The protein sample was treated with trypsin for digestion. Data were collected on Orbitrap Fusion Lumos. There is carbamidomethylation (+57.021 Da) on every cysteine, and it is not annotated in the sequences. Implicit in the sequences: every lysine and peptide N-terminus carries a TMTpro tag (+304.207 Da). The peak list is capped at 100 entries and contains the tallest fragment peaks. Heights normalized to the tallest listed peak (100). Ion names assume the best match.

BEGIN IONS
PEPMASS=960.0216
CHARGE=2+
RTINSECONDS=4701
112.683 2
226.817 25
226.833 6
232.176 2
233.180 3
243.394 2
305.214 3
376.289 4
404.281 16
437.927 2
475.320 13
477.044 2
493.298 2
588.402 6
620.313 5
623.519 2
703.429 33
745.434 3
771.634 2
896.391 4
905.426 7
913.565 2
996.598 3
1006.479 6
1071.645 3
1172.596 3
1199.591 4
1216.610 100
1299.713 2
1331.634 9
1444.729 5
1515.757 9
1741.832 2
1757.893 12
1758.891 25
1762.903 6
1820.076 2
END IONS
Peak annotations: 620.313 -> y5; 905.426 -> y8; 1006.479 -> y9; 1216.610 -> y11; 1331.634 -> y12; 1444.729 -> y13; 1515.757 -> y14; 404.281 -> b1; 475.320 -> b2; 588.402 -> b3; 703.429 -> b4; 913.565 -> b6; 1199.591 -> y11-NH3; 996.598 -> b7-H2O; 376.289 -> a1; 305.214 -> whole tag
Assignment: VALDPLTGPMPYQGR
Reliability: 99%
Close rivals: nothing close
Modified residues: only the fixed ones | Chemical formula: C80[13C]7H140N20[15N]2O24S | Calculated mass: 1918.0307 Da | Precursor error: -1.1 ppm | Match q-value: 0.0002 | Neutral mass: 1918.029 Da | Residues whose order the peaks leave open: P5-L6, G8-M10, P11-R15